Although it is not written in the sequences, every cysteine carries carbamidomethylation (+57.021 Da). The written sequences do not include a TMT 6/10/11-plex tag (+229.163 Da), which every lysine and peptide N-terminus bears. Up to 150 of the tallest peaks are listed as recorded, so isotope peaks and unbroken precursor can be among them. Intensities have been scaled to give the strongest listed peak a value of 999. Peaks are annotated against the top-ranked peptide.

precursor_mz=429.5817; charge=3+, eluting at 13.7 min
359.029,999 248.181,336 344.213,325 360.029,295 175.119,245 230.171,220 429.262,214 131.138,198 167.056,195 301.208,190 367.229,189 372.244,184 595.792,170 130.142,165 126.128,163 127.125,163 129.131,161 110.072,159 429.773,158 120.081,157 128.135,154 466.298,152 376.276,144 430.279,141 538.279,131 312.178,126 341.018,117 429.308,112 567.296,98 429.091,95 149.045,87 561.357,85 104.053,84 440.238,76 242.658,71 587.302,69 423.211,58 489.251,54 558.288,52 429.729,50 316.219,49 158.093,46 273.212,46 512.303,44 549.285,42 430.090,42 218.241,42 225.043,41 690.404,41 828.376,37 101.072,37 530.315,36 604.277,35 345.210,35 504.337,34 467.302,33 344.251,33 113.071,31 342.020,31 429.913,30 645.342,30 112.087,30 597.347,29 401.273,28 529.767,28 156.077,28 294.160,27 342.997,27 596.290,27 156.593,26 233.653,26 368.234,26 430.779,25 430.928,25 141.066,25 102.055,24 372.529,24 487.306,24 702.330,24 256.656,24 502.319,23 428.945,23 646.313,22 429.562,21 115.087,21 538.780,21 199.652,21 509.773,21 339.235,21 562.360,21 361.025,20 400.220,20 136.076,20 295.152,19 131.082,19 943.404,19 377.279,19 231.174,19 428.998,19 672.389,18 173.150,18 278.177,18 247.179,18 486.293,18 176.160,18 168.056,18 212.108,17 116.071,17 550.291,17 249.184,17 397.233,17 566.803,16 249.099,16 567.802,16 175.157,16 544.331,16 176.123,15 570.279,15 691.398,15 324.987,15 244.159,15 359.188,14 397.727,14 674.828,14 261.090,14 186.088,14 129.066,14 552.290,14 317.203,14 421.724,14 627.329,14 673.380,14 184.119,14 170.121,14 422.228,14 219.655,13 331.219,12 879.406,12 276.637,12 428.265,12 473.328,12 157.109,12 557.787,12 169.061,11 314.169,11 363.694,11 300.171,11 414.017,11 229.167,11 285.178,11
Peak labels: 376.28 y1 +K, 504.34 y2 +Q, 561.36 y3 +G, 690.40 y4 +E, 367.23 b1 +H, 184.12 b1^2, 466.30 b2 +V, 233.65 b2^2, 597.35 b3 +M, 363.69 b4^2 +E, 487.31 y2-NH3, 244.16 y2-NH3^2, 544.33 y3-NH3, 672.39 y4-H2O, 673.38 y4-NH3, 339.24 a1, 101.07 Q immonium, 102.06 E immonium, 104.05 M immonium, 110.07 H immonium, 230.17 tag ion, 126.13 reporter, 127.13 reporter, 128.14 reporter, 129.13 reporter, 130.14 reporter, 131.14 reporter, 231.17 tag ion M+1, 368.23 b1 M+1, 377.28 y1 M+1, 467.30 b2 M+1, 562.36 y3 M+1
Suggested sequence: HVMEGQK - secure
Elemental formula: C50[13C]8H97N13[15N]2O15S
Monoisotopic mass: 1285.7218 Da
Error: +1.1 ppm
Explained intensity: 27%
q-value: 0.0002
Protein match: Transcriptional regulator Kaiso (Zbtb33, A6JMJ5)
Position in protein: 405-411
Taxon: Rattus norvegicus
Neutral mass: 1285.723 Da
Order taken from the database: none

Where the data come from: This sample is of Rattus norvegicus origin. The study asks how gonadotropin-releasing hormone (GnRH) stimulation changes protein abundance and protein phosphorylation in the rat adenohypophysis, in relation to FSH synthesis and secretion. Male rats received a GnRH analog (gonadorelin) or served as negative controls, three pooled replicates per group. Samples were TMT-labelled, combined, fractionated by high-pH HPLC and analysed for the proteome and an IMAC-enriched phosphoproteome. The sample: material: adenohypophysis; multiplexed conditions: negative control and GnRH (gonadorelin) treated. Cleavage enzyme: trypsin. Run on Q Exactive HF, fragmented with HCD.